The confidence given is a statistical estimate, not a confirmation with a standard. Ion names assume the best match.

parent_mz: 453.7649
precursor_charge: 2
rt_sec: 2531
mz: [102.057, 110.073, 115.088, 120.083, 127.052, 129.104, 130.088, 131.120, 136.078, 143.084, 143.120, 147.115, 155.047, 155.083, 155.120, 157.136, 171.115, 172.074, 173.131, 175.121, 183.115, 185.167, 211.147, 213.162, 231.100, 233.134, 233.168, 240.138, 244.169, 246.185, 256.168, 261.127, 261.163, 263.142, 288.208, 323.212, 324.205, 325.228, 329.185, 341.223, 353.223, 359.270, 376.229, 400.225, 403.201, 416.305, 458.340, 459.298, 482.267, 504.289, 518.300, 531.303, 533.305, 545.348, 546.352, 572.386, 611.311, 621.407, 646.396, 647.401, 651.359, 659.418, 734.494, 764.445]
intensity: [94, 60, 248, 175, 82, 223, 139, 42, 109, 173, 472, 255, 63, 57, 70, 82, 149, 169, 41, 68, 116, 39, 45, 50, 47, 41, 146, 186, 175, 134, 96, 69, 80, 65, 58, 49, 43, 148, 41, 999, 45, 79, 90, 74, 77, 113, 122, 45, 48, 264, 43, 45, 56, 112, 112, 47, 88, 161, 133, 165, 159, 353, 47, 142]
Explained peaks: 341.223 y3 | 504.289 y4 | 147.115 y1 | 115.088 a2 | 129.104 y1-H2O | 244.169 y2 | 120.083 imm. F | 143.084 b2 | 651.359 y5 | 764.445 y6 | 130.088 y1-NH3 | 136.078 imm. Y | 256.168 b3 | 323.212 y3-H2O
Proposed peptide: AALFYPPK [99%]
Modifications: none
Formula: C46H67N9O10
Calculated monoisotopic mass: 905.5011 Da
Precursor mass error: +15.6 ppm
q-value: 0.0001
Neutral mass: 905.515 Da

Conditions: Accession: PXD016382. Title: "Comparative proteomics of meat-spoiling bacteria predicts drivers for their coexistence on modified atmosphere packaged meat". Sample conditions: material: bacterial cells; medium: meat simulation medium; time: exponential growth phase. Enzymatic digestion was performed using trypsin. How were the spectra acquired? On Q Exactive HF-X, using HCD.